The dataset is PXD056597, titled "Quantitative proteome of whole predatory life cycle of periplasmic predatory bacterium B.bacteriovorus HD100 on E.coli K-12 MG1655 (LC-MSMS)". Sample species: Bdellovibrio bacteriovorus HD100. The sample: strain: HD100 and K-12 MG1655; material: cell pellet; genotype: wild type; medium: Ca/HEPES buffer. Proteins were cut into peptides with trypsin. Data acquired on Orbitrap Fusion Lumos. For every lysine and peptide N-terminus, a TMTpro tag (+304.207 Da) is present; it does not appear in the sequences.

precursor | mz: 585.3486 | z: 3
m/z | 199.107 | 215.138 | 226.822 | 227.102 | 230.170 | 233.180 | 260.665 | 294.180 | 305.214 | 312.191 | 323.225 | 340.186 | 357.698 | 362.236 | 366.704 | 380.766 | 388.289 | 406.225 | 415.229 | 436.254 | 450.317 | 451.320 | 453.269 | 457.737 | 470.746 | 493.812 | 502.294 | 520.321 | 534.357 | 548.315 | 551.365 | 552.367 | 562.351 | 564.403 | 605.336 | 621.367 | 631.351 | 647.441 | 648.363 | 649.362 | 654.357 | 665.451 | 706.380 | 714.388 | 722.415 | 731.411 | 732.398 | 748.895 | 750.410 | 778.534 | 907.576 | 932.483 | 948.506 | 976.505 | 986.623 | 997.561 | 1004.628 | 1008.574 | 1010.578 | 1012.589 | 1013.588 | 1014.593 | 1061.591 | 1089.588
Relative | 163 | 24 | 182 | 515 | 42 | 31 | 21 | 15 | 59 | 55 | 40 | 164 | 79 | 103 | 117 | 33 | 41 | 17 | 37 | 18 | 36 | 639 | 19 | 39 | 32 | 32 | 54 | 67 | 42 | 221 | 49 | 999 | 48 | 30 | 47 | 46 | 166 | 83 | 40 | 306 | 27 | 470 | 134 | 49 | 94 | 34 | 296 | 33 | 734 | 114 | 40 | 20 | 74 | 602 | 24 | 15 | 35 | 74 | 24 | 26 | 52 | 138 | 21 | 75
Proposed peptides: {"GWTTPEILTK": 0.99}
Precursor mass error: -1.8 ppm
Share of listed intensity explained: 79%
From protein: Activator of Hsp90 ATPase homologue 1/2-like C-terminal domain-containing protein (Bd3671, Q6MH84)
Location: 25-34
Species: Bdellovibrio bacteriovorus
Precursor neutral mass: 1753.024 Da
Peak identities:
y1 451.32
y2 552.37
y3 665.45
y4 778.53
y5 907.58
y6 1004.63
b1 362.24
b2 548.32
b3 649.36
b4 750.41
b6 976.51
b7 1089.59
y2-H2O 534.36
y3-H2O 647.44
y4-H2O(2+) 380.77
y6-H2O 986.62
y6-H2O(2+) 493.81
b3-H2O 631.35
b4-H2O 732.40
a2 520.32
a3 621.37
a4 722.42
a6 948.51
a7 1061.59
int. TP 199.11
int. LT 215.14
int. PE 227.10
int. PEI 340.19
int. PEIL 453.27
cleaved tag 305.21